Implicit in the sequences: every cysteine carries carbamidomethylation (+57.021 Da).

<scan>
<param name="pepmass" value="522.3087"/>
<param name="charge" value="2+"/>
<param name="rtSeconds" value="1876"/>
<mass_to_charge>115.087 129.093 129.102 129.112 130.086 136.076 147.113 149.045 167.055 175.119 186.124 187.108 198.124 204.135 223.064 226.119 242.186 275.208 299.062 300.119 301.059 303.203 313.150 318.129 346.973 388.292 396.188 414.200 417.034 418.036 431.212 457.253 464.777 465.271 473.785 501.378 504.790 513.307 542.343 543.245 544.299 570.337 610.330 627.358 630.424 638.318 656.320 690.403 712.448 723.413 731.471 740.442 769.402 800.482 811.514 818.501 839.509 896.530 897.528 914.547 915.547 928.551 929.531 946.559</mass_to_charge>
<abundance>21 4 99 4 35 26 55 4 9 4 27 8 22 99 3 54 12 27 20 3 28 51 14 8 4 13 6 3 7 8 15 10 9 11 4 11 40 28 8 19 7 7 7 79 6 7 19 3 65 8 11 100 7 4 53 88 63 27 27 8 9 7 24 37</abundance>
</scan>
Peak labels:
ion	m/z
y1	147.113
y2	275.208
y3	388.292
y4	501.378
y5	630.424
y6	731.471
y7	818.501
y8	946.559
y8^2	473.785
b2	226.119
b3	313.150
b4	414.200
b5	543.245
b6	656.320
b7	769.402
y1-H2O	129.102
y1-NH3	130.086
y7-H2O	800.482
y8-H2O	928.551
y8-NH3	929.531
y8-H2O^2	464.777
y8-NH3^2	465.271
b4-H2O	396.188
b6-H2O	638.318
a2	198.124
precursor-H2O^2	513.307
internal STE-H2O	300.119
internal STE	318.129
internal STEI	431.212
Proposed peptides:
  PQSTEILKK (near certain, 99%)
Molecular formula: C46H82N12O15 | Monoisotopic mass: 1042.6023 Da | Residues whose order the peaks leave open: none

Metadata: Species sampled: Homo sapiens. How were the ions fragmented? By HCD.